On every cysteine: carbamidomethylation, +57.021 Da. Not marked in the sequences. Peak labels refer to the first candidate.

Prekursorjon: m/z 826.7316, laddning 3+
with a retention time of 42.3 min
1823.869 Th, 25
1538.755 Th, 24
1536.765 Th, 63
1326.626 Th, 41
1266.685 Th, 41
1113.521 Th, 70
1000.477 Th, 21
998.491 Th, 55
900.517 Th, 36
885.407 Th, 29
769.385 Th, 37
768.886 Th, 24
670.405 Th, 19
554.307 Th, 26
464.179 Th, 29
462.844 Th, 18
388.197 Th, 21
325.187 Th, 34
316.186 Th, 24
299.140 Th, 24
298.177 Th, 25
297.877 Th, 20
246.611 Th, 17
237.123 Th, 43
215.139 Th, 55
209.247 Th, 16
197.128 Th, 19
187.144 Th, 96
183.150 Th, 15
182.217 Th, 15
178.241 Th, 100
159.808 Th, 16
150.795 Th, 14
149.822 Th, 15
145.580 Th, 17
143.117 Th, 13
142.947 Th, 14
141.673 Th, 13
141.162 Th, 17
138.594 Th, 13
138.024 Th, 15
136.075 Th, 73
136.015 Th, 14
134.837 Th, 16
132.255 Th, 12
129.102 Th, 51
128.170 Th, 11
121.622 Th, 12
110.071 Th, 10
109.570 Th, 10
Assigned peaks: a2 at 187.144 | imm Y at 136.075 | y9 at 1113.521 | y13 at 1536.765 | b2 at 215.139 | y8 at 998.491 | y11 at 1326.626 | y13++ iso1 at 769.385 | PLN internal at 325.187 | YGDQ internal at 464.179 | y7 at 885.407 | y4 at 554.307 | b3-H2O at 298.177 | b3 at 316.186 | y13++ at 768.886 | y17++ at 1000.477 | b2-H2O at 197.128 | imm H at 110.071
Top hit: TLTYYGDQPLNVDLDSEHLER
ID confidence: good, 90%
Elemental formula: C108H164N28O39
Calculated mass: 2477.1710 Da
Precursor error: +0.8 ppm
Intensity explained: 51%
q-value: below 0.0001
Observed mass: 2477.173 Da

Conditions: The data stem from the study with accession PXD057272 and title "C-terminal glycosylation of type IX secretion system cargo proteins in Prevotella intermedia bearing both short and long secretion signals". The sample was sourced from Prevotella intermedia ATCC 25611 = DSM 20706. Recorded for this sample: strain: ATCC 25611; medium: brain-heart infusion and tryptic soy broth with hemin, vitamin K and cysteine; time: 24 h growth. The protein sample was treated with trypsin for digestion. Instrument for these spectra: Orbitrap Fusion Lumos.